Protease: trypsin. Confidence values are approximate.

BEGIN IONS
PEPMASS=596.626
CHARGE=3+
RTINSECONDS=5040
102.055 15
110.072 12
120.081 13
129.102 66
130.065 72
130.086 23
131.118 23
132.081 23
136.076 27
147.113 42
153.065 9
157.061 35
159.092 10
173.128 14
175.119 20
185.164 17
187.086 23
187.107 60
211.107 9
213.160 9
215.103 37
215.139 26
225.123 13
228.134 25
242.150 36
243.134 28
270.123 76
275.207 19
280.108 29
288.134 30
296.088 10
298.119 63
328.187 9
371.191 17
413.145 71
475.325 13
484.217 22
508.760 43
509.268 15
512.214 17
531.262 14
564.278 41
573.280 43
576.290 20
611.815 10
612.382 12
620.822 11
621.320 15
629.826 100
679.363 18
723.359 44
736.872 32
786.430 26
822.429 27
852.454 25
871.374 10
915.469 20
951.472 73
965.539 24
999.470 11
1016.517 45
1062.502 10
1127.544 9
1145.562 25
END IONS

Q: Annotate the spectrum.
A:
y1+ +K 147.11
y2+ +K 275.21
y4+ +SL 475.33
y5+ +H 612.38
y6+ +C[Propionamide] 786.43
y7+ +E 915.47
y8+ +T 1016.52
y8++ 508.76
y9+ +E 1145.56
y9++ 573.28
y10++ +L 629.83
y11++ +V 679.36
y12++ +D 736.87
y1-H2O+ 129.10
y1-NH3+ 130.09
y9-H2O+ 1127.54
y9-H2O++ 564.28
y10-H2O++ 620.82
y10-NH3++ 621.32
b2-H2O+ 298.12
b3-H2O+ 413.15
b4-H2O+ 512.21
a1+ 102.06
a2+ 288.13
internal VL-CO 185.16
internal DV-CO 187.11
internal VL 213.16
internal DV 215.10
internal LE-CO 215.14
internal LE-H2O 225.12
internal LE 243.13
internal DVL 328.19
immonium H 110.07
immonium W 159.09

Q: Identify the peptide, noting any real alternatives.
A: EWDVLETEC[Propionamide]HSLKK
Confidence in the match: 0.90

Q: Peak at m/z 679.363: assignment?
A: The peak at m/z 679.363 is the ion y11++, which here means the last 11 residues (VLETECHSLKK), charge 2+.

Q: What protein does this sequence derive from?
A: Sarcolemmal membrane-associated protein (Slmap, Q3URD3), residues 682 to 695.

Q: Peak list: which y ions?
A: y1, y2, y4, y5, y6, y7, y8, y9, y10, y11 and y12.

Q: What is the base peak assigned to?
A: The signal at m/z 629.826 corresponds to y10++, namely the last 10 residues (LETECHSLKK), charge 2+.